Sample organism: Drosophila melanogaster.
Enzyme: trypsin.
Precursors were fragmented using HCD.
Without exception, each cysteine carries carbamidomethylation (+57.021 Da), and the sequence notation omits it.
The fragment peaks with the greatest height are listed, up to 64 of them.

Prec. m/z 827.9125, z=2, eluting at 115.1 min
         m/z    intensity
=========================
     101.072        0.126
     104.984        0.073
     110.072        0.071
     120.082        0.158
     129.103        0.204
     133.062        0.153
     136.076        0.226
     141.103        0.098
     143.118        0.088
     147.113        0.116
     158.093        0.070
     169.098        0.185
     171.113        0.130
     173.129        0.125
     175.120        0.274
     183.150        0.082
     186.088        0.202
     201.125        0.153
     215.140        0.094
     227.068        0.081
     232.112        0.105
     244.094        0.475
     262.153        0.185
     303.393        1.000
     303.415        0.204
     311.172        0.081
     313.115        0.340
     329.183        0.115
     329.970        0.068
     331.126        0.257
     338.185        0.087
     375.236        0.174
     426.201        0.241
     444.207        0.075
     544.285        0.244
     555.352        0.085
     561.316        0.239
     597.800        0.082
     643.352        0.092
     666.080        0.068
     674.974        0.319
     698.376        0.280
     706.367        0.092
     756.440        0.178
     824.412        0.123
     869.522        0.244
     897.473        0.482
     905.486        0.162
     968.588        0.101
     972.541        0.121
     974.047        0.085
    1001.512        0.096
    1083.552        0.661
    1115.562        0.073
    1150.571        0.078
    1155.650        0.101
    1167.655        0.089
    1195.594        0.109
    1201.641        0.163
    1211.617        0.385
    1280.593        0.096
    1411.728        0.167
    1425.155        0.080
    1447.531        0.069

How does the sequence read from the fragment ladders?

Precursor m/z = 827.9125, charge = 2+, neutral mass = 1653.810 Da.

y series (read from the C-terminus; start 19.018, water plus a proton):
y1 175.120: +156.102 = R
y2 262.153: +87.033 = S
y3 375.236: +113.083 = L/I
y4 561.316: +186.080 = W
y5 698.376: +137.060 = H
y7 897.473: +199.097 = a gap (could be A + Q, in either order)
y8 1083.552: +186.079 = W
y9 1211.617: +128.065 = Q
y11 1411.728: +200.111 = a gap (could be L/I + S, or T + V, in either order)
Gap between the last y ion and the whole peptide (MH+): 243.09 = a gap (could be D + Q, or E + N, or G + W, in either order)

b series, reading in from the N-terminus, initial value a proton (1.007):
b2 244.094: +243.087 = a gap (could be D + Q, or E + N, or G + W, in either order)
b3 331.126: +87.032 = S
b4 444.207: +113.081 = L/I
b ion 1280.593: +836.386 = residues left unassigned
From: last b ion; to: whole peptide (MH+ - H2O); difference: 356.21 = residues left unassigned

That gives {243.087}SLQW{199.097}HWLSR; these steps do not settle the rest. Leu and Ile weigh the same, so both are written L.

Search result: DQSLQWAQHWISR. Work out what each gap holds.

The gap of 243.087 is DQ, calculated 243.086.
The gap of 199.097 is AQ, calculated 199.096.
Total: 1653.801 Da calculated, 1653.810 Da from the precursor.

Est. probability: 0.99
Peaks accounted for: 101.072 = imm(Q) | 110.072 = imm(H) | 158.093 = y1-NH3 | 173.129 = internal SL-CO | 175.120 = y1 | 201.125 = internal SL | 227.068 = b2-NH3 | 244.094 = b2 | 262.153 = y2 | 311.172 = internal QSL-H2O | 313.115 = b3-H2O | 329.183 = internal QSL | 331.126 = b3 | 375.236 = y3 | 426.201 = b4-H2O | 444.207 = b4 | 544.285 = y4-NH3 | 561.316 = y4 | 597.800 = y9-NH3++ | 698.376 = y5 | 706.367 = y11++ | 897.473 = y7 | 1083.552 = y8 | 1211.617 = y9 | 1280.593 = b10 | 1411.728 = y11